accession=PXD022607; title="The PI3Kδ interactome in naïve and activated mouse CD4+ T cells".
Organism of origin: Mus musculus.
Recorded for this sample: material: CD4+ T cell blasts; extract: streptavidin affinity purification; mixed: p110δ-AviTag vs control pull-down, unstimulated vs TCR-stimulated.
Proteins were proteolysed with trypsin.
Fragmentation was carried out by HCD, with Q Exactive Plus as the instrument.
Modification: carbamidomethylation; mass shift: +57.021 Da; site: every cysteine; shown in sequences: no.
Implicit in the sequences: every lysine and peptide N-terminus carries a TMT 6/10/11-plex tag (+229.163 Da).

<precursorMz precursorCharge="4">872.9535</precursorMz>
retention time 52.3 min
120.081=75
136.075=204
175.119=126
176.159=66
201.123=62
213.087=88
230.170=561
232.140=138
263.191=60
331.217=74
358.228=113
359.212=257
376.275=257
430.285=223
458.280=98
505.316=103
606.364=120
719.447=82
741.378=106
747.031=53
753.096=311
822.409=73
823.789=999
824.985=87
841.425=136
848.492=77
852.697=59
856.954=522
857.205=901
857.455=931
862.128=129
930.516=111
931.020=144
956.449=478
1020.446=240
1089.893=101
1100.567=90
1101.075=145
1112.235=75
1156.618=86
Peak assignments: 376.275 is y1 +K, 505.316 is y2 +E, 606.364 is y3 +T, 719.447 is y4 +I, 848.492 is y5 +E, 930.516 is y12^2, 753.096 is y15^3 +LQR, 823.789 is y17^3 +PD, 862.128 is y18^3 +D, 359.212 is b1 +E, 458.280 is b2 +V, 1020.446 is b7, 841.425 is b6-64, 956.449 is b7-64, 331.217 is a1, 430.285 is a2, 856.954 is precursor-64^4, 230.170 is intact tag, 857.205 is precursor-64^4+i, 857.455 is precursor-64^4+2i, 931.020 is y12^2+i
Putative peptide: EVM[+15.9949]NADDPDLQRPDEEAIKEITEK
Confidence: strong
Not ruled out: none
Theoretical neutral mass: 3487.7961 Da
Share of listed intensity explained: 79%
Bonds covered: 11 of 23
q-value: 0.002
Observed mass: 3487.785 Da